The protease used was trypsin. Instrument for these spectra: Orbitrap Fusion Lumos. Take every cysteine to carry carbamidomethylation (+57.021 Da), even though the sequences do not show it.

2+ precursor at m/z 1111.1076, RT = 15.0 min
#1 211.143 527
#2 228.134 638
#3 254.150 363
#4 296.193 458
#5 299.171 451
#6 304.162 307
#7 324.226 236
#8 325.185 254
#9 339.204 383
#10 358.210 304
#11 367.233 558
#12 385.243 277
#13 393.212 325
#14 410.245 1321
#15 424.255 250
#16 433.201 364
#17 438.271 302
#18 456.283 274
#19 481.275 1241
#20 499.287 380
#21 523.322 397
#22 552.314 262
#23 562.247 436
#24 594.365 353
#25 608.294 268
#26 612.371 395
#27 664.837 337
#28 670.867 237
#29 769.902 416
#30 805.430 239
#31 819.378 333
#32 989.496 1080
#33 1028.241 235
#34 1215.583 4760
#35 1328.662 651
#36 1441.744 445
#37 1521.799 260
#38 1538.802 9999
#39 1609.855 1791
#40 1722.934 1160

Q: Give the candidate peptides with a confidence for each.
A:
#1 GVAASLLAPLLPEGIKEEEER 0.99

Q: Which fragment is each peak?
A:
- 211.143: internal-PL
- 228.134: b3
- 299.171: b4
- 304.162: y2
- 324.226: internal-PLL
- 385.243: internal-ASLL
- 433.201: y3
- 481.275: b6-H2O
- 499.287: b6
- 562.247: y4
- 594.365: b7-H2O
- 608.294: y10²⁺
- 612.371: b7
- 664.837: y11²⁺
- 769.902: y13²⁺
- 805.430: y14²⁺
- 819.378: y6
- 989.496: y8
- 1215.583: y10
- 1328.662: y11
- 1441.744: y12
- 1521.799: y13-NH3
- 1538.802: y13
- 1609.855: y14
- 1722.934: y15

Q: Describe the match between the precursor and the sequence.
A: m/z calculated: 1111.1074. Resulting error: +0.2 ppm.